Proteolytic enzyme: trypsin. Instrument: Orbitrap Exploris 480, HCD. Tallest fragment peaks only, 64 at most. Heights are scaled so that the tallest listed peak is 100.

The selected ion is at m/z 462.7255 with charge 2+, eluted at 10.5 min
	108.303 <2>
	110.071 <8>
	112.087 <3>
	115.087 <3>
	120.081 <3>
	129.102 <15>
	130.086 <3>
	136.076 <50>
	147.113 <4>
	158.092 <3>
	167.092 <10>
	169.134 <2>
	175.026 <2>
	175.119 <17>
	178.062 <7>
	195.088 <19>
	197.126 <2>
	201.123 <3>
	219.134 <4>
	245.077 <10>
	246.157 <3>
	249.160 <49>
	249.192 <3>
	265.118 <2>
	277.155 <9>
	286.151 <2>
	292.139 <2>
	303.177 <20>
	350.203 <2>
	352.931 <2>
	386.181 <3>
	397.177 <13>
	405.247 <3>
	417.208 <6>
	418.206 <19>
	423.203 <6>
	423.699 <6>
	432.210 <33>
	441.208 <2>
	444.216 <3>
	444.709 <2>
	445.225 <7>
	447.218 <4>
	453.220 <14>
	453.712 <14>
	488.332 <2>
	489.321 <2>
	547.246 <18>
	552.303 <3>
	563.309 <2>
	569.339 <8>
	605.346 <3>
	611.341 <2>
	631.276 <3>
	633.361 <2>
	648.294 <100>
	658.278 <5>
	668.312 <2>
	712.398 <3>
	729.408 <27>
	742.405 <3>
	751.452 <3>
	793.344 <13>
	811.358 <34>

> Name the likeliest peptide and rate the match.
{"LYTEDGAR": "99%"}

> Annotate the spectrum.
175.12 [y1 +R] | 246.16 [y2 +A] | 303.18 [y3 +G] | 418.21 [y4 +D] | 547.25 [y5 +E] | 648.29 [y6 +T] | 811.36 [y7 +Y] | 277.16 [b2 +LY] | 158.09 [y1-NH3] | 286.15 [y3-NH3] | 793.34 [y7-H2O] | 397.18 [y7-H2O(2+)] | 249.16 [a2] | 350.20 [a3] | 245.08 [internal ED] | 265.12 [internal YT] | 112.09 [imm R-NH3] | 136.08 [imm Y]

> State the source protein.
Magnesium transport protein CorA (Amuc_1204, B2URE4), residues 67 to 74.

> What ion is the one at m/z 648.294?
The peak at m/z 648.294 comes from y6, that is, the last 6 residues (TEDGAR), charge 1+.

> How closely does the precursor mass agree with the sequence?
The computed m/z is 462.7247; the error is therefore +1.7 ppm.